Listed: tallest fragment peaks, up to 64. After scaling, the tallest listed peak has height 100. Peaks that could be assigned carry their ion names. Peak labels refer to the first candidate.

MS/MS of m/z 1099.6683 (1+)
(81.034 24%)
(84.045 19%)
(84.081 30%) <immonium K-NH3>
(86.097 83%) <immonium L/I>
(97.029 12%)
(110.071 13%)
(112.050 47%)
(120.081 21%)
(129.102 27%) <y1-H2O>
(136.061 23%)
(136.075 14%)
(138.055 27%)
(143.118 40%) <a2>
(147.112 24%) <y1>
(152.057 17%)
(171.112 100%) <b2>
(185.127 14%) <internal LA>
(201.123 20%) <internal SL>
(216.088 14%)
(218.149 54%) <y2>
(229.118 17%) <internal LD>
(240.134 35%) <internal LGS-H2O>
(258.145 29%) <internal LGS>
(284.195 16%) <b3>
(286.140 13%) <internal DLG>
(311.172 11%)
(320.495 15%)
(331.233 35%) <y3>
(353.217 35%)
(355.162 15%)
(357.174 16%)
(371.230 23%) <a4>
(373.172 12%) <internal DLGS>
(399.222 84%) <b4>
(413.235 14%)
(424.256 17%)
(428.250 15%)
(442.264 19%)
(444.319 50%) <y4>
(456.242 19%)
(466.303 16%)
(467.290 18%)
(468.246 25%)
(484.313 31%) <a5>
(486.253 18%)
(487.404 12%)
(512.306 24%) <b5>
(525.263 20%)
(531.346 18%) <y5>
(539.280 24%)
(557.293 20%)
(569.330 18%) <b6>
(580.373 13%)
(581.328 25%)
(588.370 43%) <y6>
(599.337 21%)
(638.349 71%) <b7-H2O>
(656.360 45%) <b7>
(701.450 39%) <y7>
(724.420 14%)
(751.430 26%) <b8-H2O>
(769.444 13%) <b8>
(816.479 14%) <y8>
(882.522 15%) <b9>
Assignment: AVLDLGSLLAK (prob. 99%)
Modified residues: none; Formula: C50H90N12O15; Calculated mass: 1098.6649 Da; Error: -3.5 ppm; Bonds covered: 9 of 10; Organism: Homo sapiens; Measured neutral mass: 1098.661 Da

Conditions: The sample is from Homo sapiens. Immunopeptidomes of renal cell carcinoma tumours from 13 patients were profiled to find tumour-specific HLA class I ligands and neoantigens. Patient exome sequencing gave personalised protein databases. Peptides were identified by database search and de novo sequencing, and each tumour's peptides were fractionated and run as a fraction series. Protease: none. Data were collected on Q Exactive HF.